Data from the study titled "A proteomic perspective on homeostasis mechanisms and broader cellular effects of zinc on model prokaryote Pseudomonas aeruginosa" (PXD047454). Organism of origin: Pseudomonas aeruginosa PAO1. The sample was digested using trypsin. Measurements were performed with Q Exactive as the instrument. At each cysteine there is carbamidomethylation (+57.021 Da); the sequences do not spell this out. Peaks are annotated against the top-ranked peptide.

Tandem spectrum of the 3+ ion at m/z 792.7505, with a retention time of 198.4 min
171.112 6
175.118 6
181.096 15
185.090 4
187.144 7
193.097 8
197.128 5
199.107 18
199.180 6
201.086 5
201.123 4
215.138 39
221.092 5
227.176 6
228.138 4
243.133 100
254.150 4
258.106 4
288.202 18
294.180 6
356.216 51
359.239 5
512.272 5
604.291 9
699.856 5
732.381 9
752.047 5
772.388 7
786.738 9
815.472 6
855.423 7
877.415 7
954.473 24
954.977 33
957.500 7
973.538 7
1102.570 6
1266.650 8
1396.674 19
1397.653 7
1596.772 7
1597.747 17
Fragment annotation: 604.291 = y5; 732.381 = y6 +K; 973.538 = y8 +QL; 1102.570 = y9 +E; 1396.674 = y11 +MY; 855.423 = y14(2+) +IAE; 954.473 = y16(2+) +PT; 243.133 = b2 +LE; 356.216 = b3 +L; 215.138 = a2; 786.738 = precursor-H2O(3+); 171.112 = int. PT-CO; 181.096 = int. PT-H2O; 199.107 = int. PT; 199.180 = int. LL-CO; 201.086 = int. AE; 227.176 = int. LL; 258.106 = int. EQ; 512.272 = int. PTIAE; 954.977 = y16(2+) 13C
Candidates, best first:
* LELLPTIAEMYEQLKAEQEK (almost certain, 99%)
Chemical formula: C106H174N24O35S; Bonds covered: 9 of 19; Protein: ATP synthase subunit delta (atpH, Q9HT17); Observed mass: 2375.230 Da; Stretches of unproven order: L1-E2, P5-T6, I7-E9, M10-Y11, Q13-L14, A16-K20